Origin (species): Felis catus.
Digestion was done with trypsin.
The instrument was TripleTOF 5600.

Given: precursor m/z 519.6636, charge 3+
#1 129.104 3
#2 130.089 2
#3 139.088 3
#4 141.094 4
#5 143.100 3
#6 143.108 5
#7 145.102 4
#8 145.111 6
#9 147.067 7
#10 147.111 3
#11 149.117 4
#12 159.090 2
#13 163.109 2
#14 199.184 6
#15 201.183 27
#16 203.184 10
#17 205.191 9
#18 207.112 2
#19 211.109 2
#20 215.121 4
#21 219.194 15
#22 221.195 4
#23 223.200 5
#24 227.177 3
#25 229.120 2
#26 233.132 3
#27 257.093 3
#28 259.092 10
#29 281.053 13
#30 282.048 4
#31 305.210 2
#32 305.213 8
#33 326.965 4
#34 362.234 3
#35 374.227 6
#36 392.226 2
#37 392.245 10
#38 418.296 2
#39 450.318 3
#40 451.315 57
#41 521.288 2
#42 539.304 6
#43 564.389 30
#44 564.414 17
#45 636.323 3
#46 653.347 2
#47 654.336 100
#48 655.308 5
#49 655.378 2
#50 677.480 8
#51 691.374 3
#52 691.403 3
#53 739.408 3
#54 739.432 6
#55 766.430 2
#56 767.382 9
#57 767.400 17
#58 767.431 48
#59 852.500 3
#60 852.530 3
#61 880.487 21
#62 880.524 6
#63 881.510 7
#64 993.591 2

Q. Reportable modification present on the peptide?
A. Yes. Reportable: an iTRAQ 8-plex tag on the N-terminus and an iTRAQ 8-plex tag on K8.

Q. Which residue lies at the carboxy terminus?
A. K, that is, lysine.

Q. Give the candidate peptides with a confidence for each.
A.
#1 (itraq8)-SFDLLILK(itraq8) (99%)

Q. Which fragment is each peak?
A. b3 654.336; y1 451.315; b4 767.431; b1 392.245; whole tag 305.213; y3 677.480; b5 880.524; b2 539.304; b3-H2O 636.323; int LL 227.177; b6 993.591